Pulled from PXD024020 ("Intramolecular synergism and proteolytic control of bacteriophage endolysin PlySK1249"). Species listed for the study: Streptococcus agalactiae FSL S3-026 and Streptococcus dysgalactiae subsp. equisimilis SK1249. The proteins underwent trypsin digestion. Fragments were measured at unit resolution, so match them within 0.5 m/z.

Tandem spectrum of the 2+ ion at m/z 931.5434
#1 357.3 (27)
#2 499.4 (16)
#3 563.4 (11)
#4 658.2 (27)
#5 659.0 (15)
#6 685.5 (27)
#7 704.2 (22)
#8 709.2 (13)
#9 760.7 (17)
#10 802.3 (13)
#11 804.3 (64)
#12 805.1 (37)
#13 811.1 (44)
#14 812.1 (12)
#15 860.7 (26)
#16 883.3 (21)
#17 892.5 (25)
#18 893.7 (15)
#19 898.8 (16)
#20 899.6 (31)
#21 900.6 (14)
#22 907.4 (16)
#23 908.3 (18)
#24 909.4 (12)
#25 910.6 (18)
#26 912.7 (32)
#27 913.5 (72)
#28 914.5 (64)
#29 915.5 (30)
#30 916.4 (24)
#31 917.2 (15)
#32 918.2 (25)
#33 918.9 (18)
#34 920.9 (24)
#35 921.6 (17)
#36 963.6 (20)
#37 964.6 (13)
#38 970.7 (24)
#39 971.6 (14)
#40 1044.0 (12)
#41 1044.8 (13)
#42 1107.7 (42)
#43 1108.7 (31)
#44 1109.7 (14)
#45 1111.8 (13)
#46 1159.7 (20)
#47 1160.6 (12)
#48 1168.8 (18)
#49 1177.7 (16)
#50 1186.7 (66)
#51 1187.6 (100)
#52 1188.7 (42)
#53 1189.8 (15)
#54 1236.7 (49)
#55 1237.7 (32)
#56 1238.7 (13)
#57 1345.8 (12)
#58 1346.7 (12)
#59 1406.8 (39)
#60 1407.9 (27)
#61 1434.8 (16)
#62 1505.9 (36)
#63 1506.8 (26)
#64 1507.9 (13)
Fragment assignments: y3 +PIK 357.3, y5 +AA 499.4, y7 +SV 685.5, y9 +TI 899.6, y10 +A 970.7, y11 +H 1107.7, y12 +E 1236.7, y14 +GI 1406.8, y14(2+) 704.2, y15(2+) +L 760.7, y16(2+) +T 811.1, y17(2+) +V 860.7, b9 892.5, b10 +A 963.6, b12 +TI 1177.7, b15 +SVA 1434.8, b16 +A 1505.9, b12-H2O 1159.7, b14-H2O 1345.8, b9 13C 893.7, y9 13C 900.6, b10 13C 964.6, y10 13C 971.6, y11 13C 1108.7, b12-H2O 13C 1160.6, y12 13C 1237.7, y14 13C 1407.9, b16 13C 1506.8
Interpretation: AAVTLGIEHATISVAAPIK
Certainty: 99%
Alternatives: none in contention
PTMs: none
Formula: C84H144N22O25
Calculated mass: 1861.0673 Da
Error: +2.7 ppm
Bond coverage: 12 of 18
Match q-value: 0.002
Residues the ladder does not order: G6-I7, T11-I12, S13-V14, P17-K19